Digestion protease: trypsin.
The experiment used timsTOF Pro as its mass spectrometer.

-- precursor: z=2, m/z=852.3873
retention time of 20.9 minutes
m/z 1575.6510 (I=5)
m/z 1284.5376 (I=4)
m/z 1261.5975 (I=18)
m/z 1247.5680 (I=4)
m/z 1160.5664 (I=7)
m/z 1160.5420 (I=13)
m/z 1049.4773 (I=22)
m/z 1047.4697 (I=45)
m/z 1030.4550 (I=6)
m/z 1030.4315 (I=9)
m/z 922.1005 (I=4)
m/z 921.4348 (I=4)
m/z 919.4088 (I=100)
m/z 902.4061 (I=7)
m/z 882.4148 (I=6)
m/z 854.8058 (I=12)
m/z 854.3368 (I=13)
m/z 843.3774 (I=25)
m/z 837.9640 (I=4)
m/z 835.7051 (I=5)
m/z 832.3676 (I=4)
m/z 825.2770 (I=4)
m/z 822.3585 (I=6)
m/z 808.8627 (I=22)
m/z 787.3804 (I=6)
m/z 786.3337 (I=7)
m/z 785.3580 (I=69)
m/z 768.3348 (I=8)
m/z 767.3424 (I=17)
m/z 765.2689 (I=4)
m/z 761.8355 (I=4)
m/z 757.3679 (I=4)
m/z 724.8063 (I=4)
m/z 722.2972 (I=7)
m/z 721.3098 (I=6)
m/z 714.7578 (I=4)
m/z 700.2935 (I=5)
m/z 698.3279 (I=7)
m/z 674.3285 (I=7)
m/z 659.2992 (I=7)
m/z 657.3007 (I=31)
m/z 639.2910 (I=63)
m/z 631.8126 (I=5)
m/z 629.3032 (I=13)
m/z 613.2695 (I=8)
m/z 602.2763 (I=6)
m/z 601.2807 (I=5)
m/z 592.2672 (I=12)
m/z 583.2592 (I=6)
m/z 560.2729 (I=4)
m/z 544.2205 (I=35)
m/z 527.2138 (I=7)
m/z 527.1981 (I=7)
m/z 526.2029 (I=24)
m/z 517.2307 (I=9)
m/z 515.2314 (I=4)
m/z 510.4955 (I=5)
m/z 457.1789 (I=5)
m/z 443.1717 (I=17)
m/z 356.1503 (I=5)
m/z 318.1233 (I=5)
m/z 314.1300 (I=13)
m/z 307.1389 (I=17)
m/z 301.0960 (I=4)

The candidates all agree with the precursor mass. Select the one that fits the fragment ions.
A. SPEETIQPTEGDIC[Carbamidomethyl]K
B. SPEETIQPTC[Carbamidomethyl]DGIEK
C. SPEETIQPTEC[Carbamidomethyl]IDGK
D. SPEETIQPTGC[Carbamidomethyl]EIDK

Select A (SPEETIQPTEGDIC[Carbamidomethyl]K). Compare the matched b and y ions: 16 for A, 13 for B, 14 for C and 13 for D.

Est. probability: 0.99
Ion assignments: 307.1389: y2+, 314.1300: b3+, 443.1717: b4+, 515.2314: y9-H2O++, 517.2307: y4-H2O+, 526.2029: b5-H2O+, 544.2205: b5+, 592.2672: y5+, 629.3032: a6+, 639.2910: b6-H2O+, 657.3007: b6+, 698.3279: int(PEETIQ), 721.3098: y6+, 757.3679: a7+, 767.3424: b7-H2O+, 768.3348: b7-NH3+, 785.3580: b7+, 808.8627: y14++, 822.3585: y7+, 843.3774: p-H2O++, 882.4148: b8+, 919.4088: y8+, 1030.4550: y9-NH3+, 1047.4697: y9+, 1160.5664: y10+, 1261.5975: y11+, 1284.5376: b12+